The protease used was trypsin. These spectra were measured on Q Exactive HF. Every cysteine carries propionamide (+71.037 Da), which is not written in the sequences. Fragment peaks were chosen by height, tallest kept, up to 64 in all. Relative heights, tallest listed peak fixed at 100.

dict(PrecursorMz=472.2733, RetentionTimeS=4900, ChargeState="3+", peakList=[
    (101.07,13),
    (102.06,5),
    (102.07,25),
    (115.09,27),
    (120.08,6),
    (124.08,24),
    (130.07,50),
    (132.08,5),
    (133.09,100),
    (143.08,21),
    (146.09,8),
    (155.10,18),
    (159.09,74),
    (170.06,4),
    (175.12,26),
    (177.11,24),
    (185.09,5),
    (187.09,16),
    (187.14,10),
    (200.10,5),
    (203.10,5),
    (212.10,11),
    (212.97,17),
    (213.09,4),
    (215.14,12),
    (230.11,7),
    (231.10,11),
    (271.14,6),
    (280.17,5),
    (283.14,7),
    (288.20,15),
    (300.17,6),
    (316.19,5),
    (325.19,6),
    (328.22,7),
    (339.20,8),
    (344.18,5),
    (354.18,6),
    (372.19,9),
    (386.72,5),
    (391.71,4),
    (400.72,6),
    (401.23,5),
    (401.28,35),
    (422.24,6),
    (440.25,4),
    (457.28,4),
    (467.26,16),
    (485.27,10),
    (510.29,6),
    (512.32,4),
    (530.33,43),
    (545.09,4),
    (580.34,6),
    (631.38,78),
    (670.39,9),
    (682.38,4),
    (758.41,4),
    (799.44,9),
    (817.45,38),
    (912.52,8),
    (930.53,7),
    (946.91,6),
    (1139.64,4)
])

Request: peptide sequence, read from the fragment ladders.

The precursor has m/z 472.2733 and charge 3+, which gives a neutral mass of 1413.798 Da.

Reading the y ions from the C-terminus, with water plus a proton (19.018) as the start:
y1 175.12: +156.10 = R
y2 288.20: +113.08 = L/I
y3 401.28: +113.08 = L/I
y4 530.33: +129.05 = E
y5 631.38: +101.05 = T
y6 817.45: +186.07 = W
y7 930.53: +113.08 = L/I
Remainder from the last y ion to MH+: 484.28 = a gap of unknown composition

Here is the b series, read from the N-terminus and starting from a proton (1.007):
b2 143.08: +142.07 = perhaps A + A
b3 271.14: +128.06 = Q
b4 372.19: +101.05 = T
b5 485.27: +113.08 = L/I

Putting the steps together: [gap 142.07]QTLLWTELLR. This is not a full sequence. Each L may be isoleucine.

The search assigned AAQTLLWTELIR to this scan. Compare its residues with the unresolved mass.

142.07 Da is AA, whose residues add up to 142.074.
The peptide's calculated mass is 1413.798 Da.

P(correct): 99%
Fragment ions:
101.07  Imm-Q
102.06  Imm-E
115.09  a2
143.08  b2
159.09  Imm-W
175.12  y1
187.14  int(TL-CO)
200.10  int(AQ)
203.10  int(TE-CO)
212.10  int(QT-H2O)
213.09  int(TE-H2O)
215.14  int(TL)
230.11  int(QT)
231.10  int(TE)
271.14  b3
288.20  y2
300.17  int(LW)
316.19  y5^2+
328.22  int(TLL)
344.18  int(TEL)
354.18  b4-H2O
372.19  b4
400.72  y6-NH3^2+
401.28  y3
457.28  a5
467.26  b5-H2O
485.27  b5
512.32  y4-H2O
530.33  y4
580.34  b6-H2O
631.38  y5
799.44  y6-H2O
817.45  y6
912.52  y7-H2O
930.53  y7